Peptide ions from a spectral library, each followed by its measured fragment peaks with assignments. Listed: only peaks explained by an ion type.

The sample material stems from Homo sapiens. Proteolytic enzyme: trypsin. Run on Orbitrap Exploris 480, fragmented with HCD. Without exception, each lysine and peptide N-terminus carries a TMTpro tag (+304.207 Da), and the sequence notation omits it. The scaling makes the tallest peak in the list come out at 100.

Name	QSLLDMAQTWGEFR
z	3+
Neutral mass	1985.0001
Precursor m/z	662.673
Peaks
* 120.081 : 77 immonium F
* 158.093 : 19 y(1)-NH3
* 159.092 : 30 immonium W
* 175.119 : 72 y(1)
* 229.119 : 18 internal LD
* 305.161 : 20 y(2)-NH3
* 305.215 : 37 tag ion
* 322.188 : 37 y(2)
* 405.278 : 12 a(1)
* 433.274 : 56 b(1)
* 502.295 : 34 b(2)-H2O
* 508.251 : 31 y(4)
* 520.305 : 77 b(2)
* 605.394 : 17 a(3)
* 615.379 : 19 b(3)-H2O
* 633.389 : 70 b(3)
* 694.329 : 32 y(5)
* 746.474 : 15 b(4)
* 795.377 : 35 y(6)
* 861.500 : 100 b(5)
* 905.424 : 16 y(7)-H2O
* 906.408 : 12 y(7)-NH3
* 923.439 : 26 y(7)
* 994.473 : 24 y(8)
* 1240.547 : 15 y(10)
Match probability: 0.99

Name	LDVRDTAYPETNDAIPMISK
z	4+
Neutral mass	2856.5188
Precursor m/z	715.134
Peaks
* 136.076 : 39 immonium Y
* 201.106 : 69 internal PM-CO
* 227.103 : 13 internal PE
* 229.101 : 63 internal PM
* 305.215 : 32 tag ion
* 331.125 : 10 internal TND
* 418.299 : 13 b(1)
* 440.269 : 14 y(5)++
* 451.320 : 83 y(1)
* 533.325 : 33 b(2)
* 538.307 : 16 b(7)++
* 538.352 : 100 y(2)
* 557.220 : 14 internal PETND
* 619.839 : 62 b(8)++
* 651.436 : 70 y(3)
* 732.887 : 24 b(10)++
* 782.474 : 19 y(4)
* 783.410 : 12 b(11)++
* 879.530 : 52 y(5)
* 897.945 : 75 b(13)++
* 933.463 : 29 b(14)++
* 1238.673 : 12 b(8)
Match probability: 0.99